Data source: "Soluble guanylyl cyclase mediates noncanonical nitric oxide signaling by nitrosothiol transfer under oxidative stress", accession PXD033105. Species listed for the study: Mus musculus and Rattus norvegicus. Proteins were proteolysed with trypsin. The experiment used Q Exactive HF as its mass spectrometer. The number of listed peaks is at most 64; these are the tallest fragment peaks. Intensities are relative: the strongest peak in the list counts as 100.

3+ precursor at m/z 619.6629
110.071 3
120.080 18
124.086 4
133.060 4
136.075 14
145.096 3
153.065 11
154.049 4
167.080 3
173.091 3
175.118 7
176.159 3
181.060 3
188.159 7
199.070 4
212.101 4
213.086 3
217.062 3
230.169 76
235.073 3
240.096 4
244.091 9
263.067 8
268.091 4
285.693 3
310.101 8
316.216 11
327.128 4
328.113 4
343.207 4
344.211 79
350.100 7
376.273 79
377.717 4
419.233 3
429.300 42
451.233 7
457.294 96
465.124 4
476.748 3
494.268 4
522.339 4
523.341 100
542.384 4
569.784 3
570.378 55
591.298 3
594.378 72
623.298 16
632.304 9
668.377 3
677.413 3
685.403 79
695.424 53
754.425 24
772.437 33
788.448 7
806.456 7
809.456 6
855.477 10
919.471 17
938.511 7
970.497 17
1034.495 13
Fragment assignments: 376.273 (y1), 523.341 (y2), 594.378 (y3), 695.424 (y4), 938.511 (y6), 344.211 (b1), 457.294 (b2), 570.378 (b3), 685.403 (b4), 772.437 (b5), 919.471 (b6), 1034.495 (b7), 677.413 (y4-H2O), 806.456 (y5-NH3), 668.377 (b4-NH3), 754.425 (b5-H2O), 855.477 (b6-CH4SO), 970.497 (b7-CH4SO), 316.216 (a1), 429.300 (a2), 542.384 (a3), 145.096 (internal TA-CO), 173.091 (internal TA), 217.062 (internal SM(+15.99)-H2O), 235.073 (internal SM(+15.99)), 244.091 (internal DQ), 263.067 (internal M(+15.99)D), 350.100 (internal DSM(+15.99)), 465.124 (internal DSM(+15.99)D), 120.080 (immonium F), 230.169 (cleaved tag)
Peptide: (+229.16)-NLIDSM(+15.99)DQTAFK(+229.16) - 99%
Modifications: a TMT 6/10/11-plex tag on the N-terminus, oxidation on M6 and a TMT 6/10/11-plex tag on K12; Calculated monoisotopic mass: 1855.9755 Da; Mass error: -4.7 ppm; Matched intensity: 84%; Bond coverage: 11 of 11; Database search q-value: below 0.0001; Protein: Protein kinase C delta type (Prkcd, P09215); Location: 648-659; Species: Rattus norvegicus